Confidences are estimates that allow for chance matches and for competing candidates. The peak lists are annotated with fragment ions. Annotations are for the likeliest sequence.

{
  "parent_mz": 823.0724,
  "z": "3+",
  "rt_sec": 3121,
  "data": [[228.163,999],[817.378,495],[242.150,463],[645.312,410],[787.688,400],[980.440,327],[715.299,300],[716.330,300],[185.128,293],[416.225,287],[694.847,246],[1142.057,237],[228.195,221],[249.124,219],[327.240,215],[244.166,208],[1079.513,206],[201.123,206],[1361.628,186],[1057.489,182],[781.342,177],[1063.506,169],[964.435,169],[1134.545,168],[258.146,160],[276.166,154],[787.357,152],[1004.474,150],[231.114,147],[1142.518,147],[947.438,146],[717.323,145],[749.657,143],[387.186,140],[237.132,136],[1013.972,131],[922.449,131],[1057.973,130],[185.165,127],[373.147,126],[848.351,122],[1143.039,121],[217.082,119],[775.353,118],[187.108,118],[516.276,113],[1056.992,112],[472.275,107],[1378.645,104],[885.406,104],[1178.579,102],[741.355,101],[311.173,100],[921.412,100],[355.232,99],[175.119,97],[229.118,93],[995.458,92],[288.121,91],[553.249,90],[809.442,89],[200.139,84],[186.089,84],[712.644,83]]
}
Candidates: unidentified
Precursor neutral mass: 2466.195 Da

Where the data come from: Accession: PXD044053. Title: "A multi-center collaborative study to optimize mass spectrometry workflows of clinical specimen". Sample from Homo sapiens. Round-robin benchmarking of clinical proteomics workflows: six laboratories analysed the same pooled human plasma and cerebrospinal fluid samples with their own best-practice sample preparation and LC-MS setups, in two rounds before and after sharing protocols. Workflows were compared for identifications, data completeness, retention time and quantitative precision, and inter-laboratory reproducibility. Digested with trypsin. Fragmentation = HCD.